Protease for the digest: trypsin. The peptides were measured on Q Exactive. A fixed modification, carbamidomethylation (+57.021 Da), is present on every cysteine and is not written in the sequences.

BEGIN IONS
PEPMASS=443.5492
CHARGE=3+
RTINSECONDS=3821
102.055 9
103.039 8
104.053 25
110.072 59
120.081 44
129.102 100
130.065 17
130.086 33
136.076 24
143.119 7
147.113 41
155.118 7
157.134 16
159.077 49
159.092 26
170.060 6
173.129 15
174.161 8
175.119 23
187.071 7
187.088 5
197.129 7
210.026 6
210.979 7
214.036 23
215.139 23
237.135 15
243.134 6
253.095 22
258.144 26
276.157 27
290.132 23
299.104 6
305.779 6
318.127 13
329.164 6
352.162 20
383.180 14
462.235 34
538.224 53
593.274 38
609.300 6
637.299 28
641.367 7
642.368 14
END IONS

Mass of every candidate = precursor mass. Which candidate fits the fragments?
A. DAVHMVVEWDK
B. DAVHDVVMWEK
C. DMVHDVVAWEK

B

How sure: secure, 99%
Fragment ions: immonium E (102.055), immonium M (104.053), immonium H (110.072), y1-H2O (129.102), y1-NH3 (130.086), y1 (147.113), a2 (159.077), immonium W (159.092), b2 (187.071), int(VH) (237.135), int(HD) (253.095), a3 (258.144), y2 (276.157), int(MW-CO) (290.132), int(MW) (318.127), int(VHD) (352.162), y3 (462.235), b5 (538.224), y4 (593.274), a6 (609.300), b6 (637.299)